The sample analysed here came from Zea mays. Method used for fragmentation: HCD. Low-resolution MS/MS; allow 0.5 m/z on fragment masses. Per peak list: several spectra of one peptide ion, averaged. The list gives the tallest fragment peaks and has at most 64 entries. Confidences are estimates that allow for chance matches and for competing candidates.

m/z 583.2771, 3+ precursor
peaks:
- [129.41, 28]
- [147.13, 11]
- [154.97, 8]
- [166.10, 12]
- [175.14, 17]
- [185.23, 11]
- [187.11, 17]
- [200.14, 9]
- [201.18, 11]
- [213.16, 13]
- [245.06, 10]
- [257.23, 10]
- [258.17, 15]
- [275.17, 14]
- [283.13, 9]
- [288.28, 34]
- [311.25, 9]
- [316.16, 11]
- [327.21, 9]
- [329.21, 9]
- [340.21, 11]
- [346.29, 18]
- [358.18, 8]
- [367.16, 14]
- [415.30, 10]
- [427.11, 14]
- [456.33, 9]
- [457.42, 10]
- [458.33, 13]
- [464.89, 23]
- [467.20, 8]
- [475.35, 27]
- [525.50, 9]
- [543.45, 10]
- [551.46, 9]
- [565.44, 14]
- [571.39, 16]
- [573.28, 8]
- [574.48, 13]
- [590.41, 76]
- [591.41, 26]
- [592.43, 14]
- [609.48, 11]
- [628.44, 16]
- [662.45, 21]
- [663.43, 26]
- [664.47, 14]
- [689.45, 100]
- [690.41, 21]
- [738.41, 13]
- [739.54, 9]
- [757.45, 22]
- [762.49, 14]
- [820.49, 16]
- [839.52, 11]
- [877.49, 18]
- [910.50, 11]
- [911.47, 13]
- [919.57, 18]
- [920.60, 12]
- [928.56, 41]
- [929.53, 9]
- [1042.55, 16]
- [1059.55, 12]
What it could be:
- KAEELGENGMVDEAQK (prob. 99%)
Mods: none; Formula: C71H118N20O29S; Calculated mass: 1746.8094 Da; Intensity explained: 50%
Marked peaks:
147.13 y1
200.14 b2
257.23 y2-H2O
275.17 y2
311.25 b3-H2O
346.29 y3
458.33 b4
464.89 b9++
475.35 y4
543.45 a5
571.39 b5
573.28 y5-NH3
590.41 y5
591.41 y5 isotope
628.44 b6
689.45 y6
690.41 y6 isotope
757.45 b7
820.49 y7
877.49 y8
910.50 b9-H2O
928.56 b9
929.53 b9 isotope
1059.55 b10